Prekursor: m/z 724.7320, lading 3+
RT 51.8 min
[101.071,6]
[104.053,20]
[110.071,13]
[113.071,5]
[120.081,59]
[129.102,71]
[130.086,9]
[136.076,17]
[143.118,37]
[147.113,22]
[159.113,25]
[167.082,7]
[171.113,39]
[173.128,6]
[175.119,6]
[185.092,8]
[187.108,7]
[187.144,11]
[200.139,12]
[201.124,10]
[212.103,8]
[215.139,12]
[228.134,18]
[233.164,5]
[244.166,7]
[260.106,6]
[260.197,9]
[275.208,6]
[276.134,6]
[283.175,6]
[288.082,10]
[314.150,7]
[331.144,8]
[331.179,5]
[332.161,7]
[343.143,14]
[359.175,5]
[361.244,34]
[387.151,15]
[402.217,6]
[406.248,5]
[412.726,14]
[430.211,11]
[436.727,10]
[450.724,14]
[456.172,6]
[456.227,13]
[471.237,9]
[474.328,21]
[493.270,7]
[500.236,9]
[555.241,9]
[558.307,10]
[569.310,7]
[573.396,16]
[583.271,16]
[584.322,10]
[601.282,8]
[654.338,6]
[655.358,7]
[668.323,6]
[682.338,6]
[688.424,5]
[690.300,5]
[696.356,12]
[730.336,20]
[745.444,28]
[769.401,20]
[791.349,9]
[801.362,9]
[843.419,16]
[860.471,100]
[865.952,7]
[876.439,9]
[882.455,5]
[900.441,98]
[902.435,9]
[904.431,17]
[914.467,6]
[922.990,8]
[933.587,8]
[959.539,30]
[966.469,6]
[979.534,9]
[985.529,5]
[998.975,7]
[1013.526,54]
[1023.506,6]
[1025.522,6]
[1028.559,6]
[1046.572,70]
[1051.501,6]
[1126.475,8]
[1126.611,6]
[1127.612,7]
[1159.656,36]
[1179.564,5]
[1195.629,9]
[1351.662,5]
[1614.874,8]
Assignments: 147.113 [y1], 260.197 [y2], 361.244 [y3], 474.328 [y4], 573.396 [y5], 688.424 [y6], 745.444 [y7], 860.471 [y8], 959.539 [y9], 1046.572 [y10], 1159.656 [y11], 1614.874 [y15], 171.113 [b2], 228.134 [b3], 359.175 [b4], 430.211 [b5], 558.307 [b6], 655.358 [b7], 769.401 [b8], 900.441 [b9], 450.724 [b9++], 1013.526 [b10], 1126.611 [b11], 129.102 [y1-H2O], 130.086 [y1-NH3], 1028.559 [y10-H2O], 1195.629 [b12-H2O], 143.118 [a2], 200.139 [a3], 331.179 [a4], 402.217 [a5], 985.529 [a10], 159.113 [internal SV-CO], 173.128 [internal IS-CO], 187.108 [internal SV], 187.144 [internal IT-CO], 201.124 [internal IS], 212.103 [internal PN], 215.139 [internal IT], 260.106 [internal AGM], 288.082 [internal N[Deamidated]GD], 331.144 [internal AGMA], 343.143 [internal PNM], 387.151 [internal VN[Deamidated]GD], 456.227 [internal PNMI], 471.237 [internal KPNM], 569.310 [internal PNMII], 104.053 [imm M], 1127.612 [b11 iso1]
ID: VAGMAKPNMIISVN[Deamidated]GDVITIK, probability 99%
Mods: deamidation on N14 | Calculated mass: 2171.1694 Da | Error: +2.2 ppm | Explained intensity: 68% | Bonds covered: 19 of 20 | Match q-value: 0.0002 | From protein: Fatty acid-binding protein, adipocyte (FABP4, P15090) | Position in protein: 33-53 | Order not fixed by the main ion series: V1-A2

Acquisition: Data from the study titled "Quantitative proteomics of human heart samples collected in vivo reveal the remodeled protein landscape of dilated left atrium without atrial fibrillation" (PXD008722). Taxon: Homo sapiens. The sample: material: right atrium biopsy; clinical group: mitral valve regurgitation; fraction: 5. Proteolysis: trypsin. Acquisition: HCD on Q Exactive.